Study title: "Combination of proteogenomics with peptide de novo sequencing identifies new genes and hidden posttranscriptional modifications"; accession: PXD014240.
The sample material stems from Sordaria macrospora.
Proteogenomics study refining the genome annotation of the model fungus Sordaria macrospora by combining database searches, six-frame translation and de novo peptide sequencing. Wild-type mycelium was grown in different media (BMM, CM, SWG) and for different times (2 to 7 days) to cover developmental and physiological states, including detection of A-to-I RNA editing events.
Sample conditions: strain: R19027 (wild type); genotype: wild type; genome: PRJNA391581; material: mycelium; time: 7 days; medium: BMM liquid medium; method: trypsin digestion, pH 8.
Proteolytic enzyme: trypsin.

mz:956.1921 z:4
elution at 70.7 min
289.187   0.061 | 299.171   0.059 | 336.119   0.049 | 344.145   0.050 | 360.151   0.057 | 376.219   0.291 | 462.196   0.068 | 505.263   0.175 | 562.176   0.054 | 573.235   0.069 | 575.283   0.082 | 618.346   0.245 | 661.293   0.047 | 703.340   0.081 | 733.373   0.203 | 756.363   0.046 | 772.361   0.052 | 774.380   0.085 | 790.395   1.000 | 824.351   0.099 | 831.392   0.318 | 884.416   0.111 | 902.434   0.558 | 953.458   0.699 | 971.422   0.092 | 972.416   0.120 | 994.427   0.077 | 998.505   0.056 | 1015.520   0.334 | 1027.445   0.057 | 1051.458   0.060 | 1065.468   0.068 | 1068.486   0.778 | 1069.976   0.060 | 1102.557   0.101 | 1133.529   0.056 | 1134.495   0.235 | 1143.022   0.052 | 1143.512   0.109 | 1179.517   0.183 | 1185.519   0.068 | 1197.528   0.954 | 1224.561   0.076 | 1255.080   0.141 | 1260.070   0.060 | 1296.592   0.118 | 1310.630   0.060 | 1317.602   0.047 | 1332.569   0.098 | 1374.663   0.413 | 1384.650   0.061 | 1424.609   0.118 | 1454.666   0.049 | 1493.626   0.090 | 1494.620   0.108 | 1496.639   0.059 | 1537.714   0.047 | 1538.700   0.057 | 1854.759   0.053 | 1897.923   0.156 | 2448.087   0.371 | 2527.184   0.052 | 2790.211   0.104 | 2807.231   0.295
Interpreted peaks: 289.187 (y3) | 376.219 (y4) | 505.263 (y5) | 618.346 (y6) | 733.373 (y7) | 790.395 (y8) | 953.458 (y9) | 1068.486 (y10) | 1197.528 (y11) | 1296.592 (y12) | 1454.666 (y14) | 1143.022 (y21++) | 2448.087 (y22) | 1260.070 (y23++) | 2807.231 (y26) | 299.171 (b3) | 575.283 (b5) | 703.340 (b7) | 902.434 (b9) | 1015.520 (b10) | 1102.557 (b11) | 1374.663 (b14) | 1897.923 (b18) | 1051.458 (y10-NH3) | 1179.517 (y11-H2O) | 1134.495 (y21-NH3++) | 2790.211 (y26-NH3) | 336.119 (internal-DYG) | 344.145 (internal-VED) | 360.151 (internal-SSNA) | 462.196 (internal-QGFE)
Peptide call: LQGFEGAQAISSNAYFGRPEEDASVEDYGDLESAAK (confident, 99%)
Mods: none
Formula: C165H245N43O62
Error: +1.4 ppm
Share of listed intensity explained: 75%
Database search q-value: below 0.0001
Source protein: Arf-GAP domain-containing protein (SMACR_09463, A0A8S8ZI51)
Neutral mass: 3820.739 Da
Order taken from the database: L1-G3, F4-E5, G6-A7, Q8-A9, S12-N13, F16-R18, P19-D22, A23-S24, A34-K36